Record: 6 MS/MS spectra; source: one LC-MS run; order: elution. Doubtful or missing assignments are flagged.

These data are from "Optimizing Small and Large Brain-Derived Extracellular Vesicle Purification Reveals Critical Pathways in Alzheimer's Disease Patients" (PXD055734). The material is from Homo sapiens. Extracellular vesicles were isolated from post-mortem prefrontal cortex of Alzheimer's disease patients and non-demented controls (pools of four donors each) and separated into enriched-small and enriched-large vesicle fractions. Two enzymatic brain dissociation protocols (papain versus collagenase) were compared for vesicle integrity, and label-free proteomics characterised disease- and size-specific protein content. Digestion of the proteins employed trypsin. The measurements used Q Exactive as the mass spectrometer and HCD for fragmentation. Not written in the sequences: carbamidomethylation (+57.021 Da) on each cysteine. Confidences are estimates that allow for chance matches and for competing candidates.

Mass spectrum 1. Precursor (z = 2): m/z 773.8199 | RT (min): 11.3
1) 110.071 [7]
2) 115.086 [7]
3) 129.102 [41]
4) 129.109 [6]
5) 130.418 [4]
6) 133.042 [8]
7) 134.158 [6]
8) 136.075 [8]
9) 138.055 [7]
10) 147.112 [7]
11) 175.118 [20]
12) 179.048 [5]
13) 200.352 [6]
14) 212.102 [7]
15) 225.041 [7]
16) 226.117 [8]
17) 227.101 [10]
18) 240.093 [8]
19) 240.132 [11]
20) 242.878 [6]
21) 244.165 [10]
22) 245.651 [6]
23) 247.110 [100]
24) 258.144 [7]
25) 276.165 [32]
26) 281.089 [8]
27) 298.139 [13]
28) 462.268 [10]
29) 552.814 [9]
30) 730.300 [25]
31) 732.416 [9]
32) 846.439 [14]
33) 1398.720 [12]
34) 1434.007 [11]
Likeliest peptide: KEQDGGDPNEETPM [0.60]
Annotated peaks:
240.132 b2-18
247.110 y2
258.144 b2
730.300 b7

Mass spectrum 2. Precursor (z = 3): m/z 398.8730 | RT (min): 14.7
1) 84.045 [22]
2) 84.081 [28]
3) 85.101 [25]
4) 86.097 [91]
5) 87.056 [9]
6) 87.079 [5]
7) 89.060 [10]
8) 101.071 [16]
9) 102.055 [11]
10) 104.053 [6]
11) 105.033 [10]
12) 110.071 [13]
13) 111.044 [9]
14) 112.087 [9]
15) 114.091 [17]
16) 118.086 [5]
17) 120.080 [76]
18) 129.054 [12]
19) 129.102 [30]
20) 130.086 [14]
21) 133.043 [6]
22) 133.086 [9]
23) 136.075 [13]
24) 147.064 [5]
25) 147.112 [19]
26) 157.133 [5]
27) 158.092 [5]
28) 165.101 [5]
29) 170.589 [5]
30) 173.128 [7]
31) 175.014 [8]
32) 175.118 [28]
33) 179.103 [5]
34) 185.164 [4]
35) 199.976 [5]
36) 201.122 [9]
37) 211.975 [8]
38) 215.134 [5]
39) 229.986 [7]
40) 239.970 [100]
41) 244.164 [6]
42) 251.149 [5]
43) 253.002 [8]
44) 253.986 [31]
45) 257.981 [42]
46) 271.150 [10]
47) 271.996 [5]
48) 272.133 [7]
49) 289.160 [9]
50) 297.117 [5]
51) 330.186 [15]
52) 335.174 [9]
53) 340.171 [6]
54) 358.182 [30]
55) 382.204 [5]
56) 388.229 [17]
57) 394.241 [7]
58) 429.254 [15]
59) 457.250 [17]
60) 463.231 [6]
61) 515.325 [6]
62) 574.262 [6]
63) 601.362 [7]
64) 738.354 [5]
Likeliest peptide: RNSVFQQGMK [0.99]
Annotated peaks:
84.045 Imm-Q-17
84.081 Imm-K-17
87.056 Imm-N
101.071 Imm-Q
104.053 Imm-M
112.087 Imm-R-17
120.080 Imm-F
129.102 y1-18
130.086 y1-17
147.112 y1
170.589 b3-18^2
271.150 b2
330.186 a3
335.174 y3
340.171 b3-18
358.182 b3
429.254 a4
457.250 b4
463.231 y4
574.262 y5-17
738.354 y6

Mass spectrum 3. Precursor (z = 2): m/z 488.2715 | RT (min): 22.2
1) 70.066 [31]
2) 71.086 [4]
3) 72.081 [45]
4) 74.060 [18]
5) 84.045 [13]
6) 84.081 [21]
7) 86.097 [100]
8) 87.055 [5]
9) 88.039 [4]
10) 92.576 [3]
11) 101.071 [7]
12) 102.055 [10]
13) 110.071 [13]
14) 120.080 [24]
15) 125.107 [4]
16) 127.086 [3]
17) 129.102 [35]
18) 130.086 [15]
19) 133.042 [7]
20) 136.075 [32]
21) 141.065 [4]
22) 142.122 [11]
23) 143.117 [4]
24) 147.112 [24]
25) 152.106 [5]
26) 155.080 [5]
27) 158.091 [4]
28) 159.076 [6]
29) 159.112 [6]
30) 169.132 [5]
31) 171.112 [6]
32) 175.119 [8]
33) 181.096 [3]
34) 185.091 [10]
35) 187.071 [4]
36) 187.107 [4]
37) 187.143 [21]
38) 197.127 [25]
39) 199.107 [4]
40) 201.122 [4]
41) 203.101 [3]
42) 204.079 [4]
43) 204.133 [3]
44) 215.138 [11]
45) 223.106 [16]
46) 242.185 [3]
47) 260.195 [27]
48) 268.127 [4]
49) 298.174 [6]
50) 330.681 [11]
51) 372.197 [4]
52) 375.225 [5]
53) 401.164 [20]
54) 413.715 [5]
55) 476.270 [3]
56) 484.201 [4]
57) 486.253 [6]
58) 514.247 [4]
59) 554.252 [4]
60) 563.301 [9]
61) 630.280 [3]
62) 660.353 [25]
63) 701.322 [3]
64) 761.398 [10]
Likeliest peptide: LTTPSTDLK [0.99]
Annotated peaks:
70.066 Imm-P
74.060 Imm-T
84.081 Imm-K-17
86.097 Imm-L/I
88.039 Imm-D
129.102 y1-18
130.086 y1-17
147.112 y1
171.112 int TP-28
181.096 int TP-18
185.091 int PS
187.143 a2
197.127 b2-18
199.107 int TP
203.101 int TT
215.138 b2
242.185 y2-18
260.195 y2
298.174 b3-18
330.681 y6^2
372.197 y7-18^2
375.225 y3
401.164 int PSTD
476.270 y4
514.247 int PSTDL
563.301 y5
660.353 y6
761.398 y7

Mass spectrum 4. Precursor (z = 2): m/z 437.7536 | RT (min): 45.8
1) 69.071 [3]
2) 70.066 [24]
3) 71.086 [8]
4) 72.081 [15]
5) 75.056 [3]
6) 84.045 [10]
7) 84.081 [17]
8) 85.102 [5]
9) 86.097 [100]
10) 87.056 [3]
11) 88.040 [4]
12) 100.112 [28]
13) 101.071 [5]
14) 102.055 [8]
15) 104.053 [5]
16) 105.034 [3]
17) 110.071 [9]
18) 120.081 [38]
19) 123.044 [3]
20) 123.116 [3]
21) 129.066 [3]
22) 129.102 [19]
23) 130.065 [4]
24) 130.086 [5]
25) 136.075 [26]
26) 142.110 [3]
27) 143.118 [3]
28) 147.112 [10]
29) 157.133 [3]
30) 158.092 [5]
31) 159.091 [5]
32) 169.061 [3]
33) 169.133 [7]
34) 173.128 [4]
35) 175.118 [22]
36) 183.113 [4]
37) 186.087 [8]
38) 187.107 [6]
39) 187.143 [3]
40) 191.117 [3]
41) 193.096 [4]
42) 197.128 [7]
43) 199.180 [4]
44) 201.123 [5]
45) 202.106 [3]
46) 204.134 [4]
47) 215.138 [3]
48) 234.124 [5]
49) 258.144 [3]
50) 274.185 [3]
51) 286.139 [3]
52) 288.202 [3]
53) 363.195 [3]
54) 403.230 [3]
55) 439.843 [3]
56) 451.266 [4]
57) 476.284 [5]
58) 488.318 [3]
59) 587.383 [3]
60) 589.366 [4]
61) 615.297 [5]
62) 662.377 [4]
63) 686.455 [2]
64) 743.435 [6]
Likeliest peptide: DGLILTSR [0.60]
Annotated peaks:
86.097 Imm-L/I
88.040 a1
158.092 y1-17
175.118 y1
258.144 a3
286.139 b3
363.195 y3
476.284 y4
589.366 y5

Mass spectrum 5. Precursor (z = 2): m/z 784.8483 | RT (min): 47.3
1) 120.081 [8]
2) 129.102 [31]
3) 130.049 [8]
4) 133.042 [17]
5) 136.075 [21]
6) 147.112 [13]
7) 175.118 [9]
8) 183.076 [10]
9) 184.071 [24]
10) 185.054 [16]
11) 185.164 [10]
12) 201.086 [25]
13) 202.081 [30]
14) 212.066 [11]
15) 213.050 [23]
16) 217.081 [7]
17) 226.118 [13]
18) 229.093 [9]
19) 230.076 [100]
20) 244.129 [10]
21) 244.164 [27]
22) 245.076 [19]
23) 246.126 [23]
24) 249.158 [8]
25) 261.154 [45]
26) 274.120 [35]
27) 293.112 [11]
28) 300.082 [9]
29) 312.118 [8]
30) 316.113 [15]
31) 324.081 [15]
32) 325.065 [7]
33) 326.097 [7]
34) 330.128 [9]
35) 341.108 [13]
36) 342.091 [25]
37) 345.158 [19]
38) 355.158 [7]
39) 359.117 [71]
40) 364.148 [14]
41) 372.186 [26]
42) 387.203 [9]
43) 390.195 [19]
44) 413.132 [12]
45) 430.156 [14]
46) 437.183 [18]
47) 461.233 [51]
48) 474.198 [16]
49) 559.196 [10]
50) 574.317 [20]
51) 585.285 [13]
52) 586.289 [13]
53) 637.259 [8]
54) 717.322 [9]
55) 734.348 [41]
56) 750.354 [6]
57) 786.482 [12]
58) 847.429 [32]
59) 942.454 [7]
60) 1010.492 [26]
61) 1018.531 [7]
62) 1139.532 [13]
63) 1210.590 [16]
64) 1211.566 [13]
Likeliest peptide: NDEAEYICIAENK [0.99]
Annotated peaks:
129.102 y1-18
133.042 Imm-C(cam)
136.075 Imm-Y
147.112 y1
183.076 int EA-18
201.086 int EA
202.081 a2
212.066 b2-18
213.050 b2-17
217.081 int DE-28
230.076 b2
244.129 y2-17
245.076 int DE
246.126 int IC-28
261.154 y2
274.120 int IC
293.112 int EY
312.118 int EAE-18
316.113 int DEA
330.128 int EAE
341.108 b3-18
342.091 b3-17
345.158 int CIA
359.117 b3
364.148 int AEY
372.186 y3-18
387.203 int ICI
390.195 y3
413.132 b4-17
430.156 b4
437.183 int YIC
461.233 y4
474.198 int CIAE
559.196 b5
574.317 y5
717.322 y6-17
734.348 y6
847.429 y7
1010.492 y8
1139.532 y9

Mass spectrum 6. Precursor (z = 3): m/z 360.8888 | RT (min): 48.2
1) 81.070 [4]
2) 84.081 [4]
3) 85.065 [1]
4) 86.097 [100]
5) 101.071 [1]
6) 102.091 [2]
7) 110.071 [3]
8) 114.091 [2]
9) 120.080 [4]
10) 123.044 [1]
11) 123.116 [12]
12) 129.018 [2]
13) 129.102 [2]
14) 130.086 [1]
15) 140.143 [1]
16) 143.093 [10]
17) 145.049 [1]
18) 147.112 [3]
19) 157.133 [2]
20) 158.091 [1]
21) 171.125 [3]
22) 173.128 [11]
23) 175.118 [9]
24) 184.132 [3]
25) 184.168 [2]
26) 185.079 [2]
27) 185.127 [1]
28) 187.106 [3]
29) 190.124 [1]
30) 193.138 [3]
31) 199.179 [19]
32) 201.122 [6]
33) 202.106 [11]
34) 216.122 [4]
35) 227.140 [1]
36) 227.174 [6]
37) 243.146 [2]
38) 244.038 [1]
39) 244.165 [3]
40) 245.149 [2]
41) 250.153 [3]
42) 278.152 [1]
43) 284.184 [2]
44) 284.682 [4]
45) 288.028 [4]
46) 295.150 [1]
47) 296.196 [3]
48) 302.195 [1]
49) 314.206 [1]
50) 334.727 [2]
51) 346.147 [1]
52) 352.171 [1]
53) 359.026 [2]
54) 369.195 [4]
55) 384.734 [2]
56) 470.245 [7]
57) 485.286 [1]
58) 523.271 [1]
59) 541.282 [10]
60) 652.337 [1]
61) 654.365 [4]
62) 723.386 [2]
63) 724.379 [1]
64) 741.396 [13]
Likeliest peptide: ILISLATGHR [0.99]
Annotated peaks:
86.097 Imm-L/I
110.071 Imm-H
157.133 int LA-28
158.091 y1-17
173.128 int IS-28
175.118 y1
185.127 int LA
199.179 a2
201.122 int IS
227.174 b2
295.150 y2-17
296.196 int LIS-18
314.206 int LIS
352.171 y3-17
369.195 y3
470.245 y4
523.271 y5-18
541.282 y5
654.365 y6
723.386 y7-18
741.396 y7